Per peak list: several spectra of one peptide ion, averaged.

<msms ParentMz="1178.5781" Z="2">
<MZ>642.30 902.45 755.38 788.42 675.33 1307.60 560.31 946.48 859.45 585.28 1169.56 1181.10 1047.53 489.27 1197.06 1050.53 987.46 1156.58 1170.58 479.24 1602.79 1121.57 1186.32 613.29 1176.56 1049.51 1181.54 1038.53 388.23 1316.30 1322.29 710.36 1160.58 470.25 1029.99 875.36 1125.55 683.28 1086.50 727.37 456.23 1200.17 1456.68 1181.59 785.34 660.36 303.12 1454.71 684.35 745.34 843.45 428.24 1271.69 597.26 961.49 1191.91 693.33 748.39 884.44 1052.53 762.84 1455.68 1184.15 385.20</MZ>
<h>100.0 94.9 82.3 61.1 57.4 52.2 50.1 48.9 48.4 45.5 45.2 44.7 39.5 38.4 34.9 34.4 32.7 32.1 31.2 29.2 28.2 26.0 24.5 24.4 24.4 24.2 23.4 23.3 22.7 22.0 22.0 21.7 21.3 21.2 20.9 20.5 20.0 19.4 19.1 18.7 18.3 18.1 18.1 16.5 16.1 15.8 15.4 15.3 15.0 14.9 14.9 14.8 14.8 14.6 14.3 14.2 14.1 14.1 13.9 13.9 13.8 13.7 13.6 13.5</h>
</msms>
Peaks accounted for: 385.20 b4 | 388.23 y3 | 428.24 a5 | 456.23 b5 | 489.27 y4 | 560.31 y5 | 585.28 b6 | 642.30 b7 | 675.33 y6 | 755.38 b8 | 788.42 y7 | 859.45 y8 | 884.44 b9-H2O | 902.45 b9 | 946.48 y9 | 1047.53 y10 | 1049.51 b10 | 1086.50 y20++ | 1169.56 p-H2O++ | 1176.56 y11 | 1307.60 y12 | 1454.71 y13
Top candidate: ALAEAEGLFFMETSALDATNVR (0.99)
Mods: none; Chemical formula: C103H162N26O35S; Theoretical neutral mass: 2355.1417 Da; Matched intensity: 51%; Order taken from the database: A1-L2, A3-E4, N20-R22

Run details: This one is from Zea mays. Fragmentation used: CID.